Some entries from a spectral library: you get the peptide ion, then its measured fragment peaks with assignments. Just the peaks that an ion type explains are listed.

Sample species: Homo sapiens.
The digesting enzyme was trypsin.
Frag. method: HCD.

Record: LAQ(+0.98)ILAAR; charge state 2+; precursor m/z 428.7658
mz:157.133 ab:46 "a2", mz:158.092 ab:1 "y1-NH3", mz:173.091 ab:1 "internal-AQ(+0.98)-CO", mz:175.119 ab:11 "y1"
mz:185.128 ab:43 "b2", mz:201.087 ab:8 "internal-AQ(+0.98)", mz:215.139 ab:6 "internal-Q(+0.98)I-CO", mz:227.175 ab:1 "internal-IL"
mz:229.128 ab:3 "y2-NH3", mz:243.132 ab:3 "internal-Q(+0.98)I", mz:246.155 ab:6 "y2", mz:286.175 ab:1 "a3"
mz:300.165 ab:3 "y3-NH3", mz:314.170 ab:23 "b3", mz:317.192 ab:31 "y3", mz:356.215 ab:1 "internal-Q(+0.98)IL"
mz:413.248 ab:2 "y4-NH3", mz:526.332 ab:1 "y5-NH3", mz:543.361 ab:46 "y5", mz:655.379 ab:3 "y6-NH3"
mz:672.402 ab:100 "y6", mz:743.439 ab:53 "y7"
Posterior probability: 99%

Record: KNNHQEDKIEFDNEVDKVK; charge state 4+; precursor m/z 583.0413
mz:120.080 ab:39 "immonium F", mz:129.102 ab:100 "y1-H2O", mz:130.086 ab:24 "y1-NH3", mz:147.113 ab:33 "y1"
mz:226.118 ab:41 "b2-NH3", mz:228.170 ab:10 "y2-H2O", mz:243.135 ab:8 "internal-IE", mz:244.128 ab:32 "internal-DK"
mz:246.180 ab:27 "y2", mz:247.627 ab:9 "b4++", mz:263.102 ab:8 "internal-FD", mz:311.655 ab:8 "b5++"
mz:343.197 ab:28 "internal-VDK", mz:350.205 ab:16 "y6-H2O++", mz:374.275 ab:28 "y3", mz:442.264 ab:21 "internal-VDKV"
mz:477.217 ab:10 "b4-NH3", mz:489.225 ab:10 "b8-NH3++", mz:489.302 ab:61 "y4", mz:494.245 ab:24 "b4"
mz:497.737 ab:14 "b8++", mz:554.279 ab:11 "b9++", mz:588.370 ab:55 "y5", mz:610.287 ab:8 "b10-NH3++"
mz:618.800 ab:15 "b10++", mz:692.336 ab:10 "b11++", mz:699.402 ab:10 "y6-H2O", mz:717.412 ab:18 "y6"
mz:741.336 ab:9 "b12-NH3++", mz:749.848 ab:16 "b12++", mz:798.356 ab:9 "b13-NH3++", mz:806.869 ab:13 "b13++"
mz:831.454 ab:14 "y7"
Posterior probability: 99%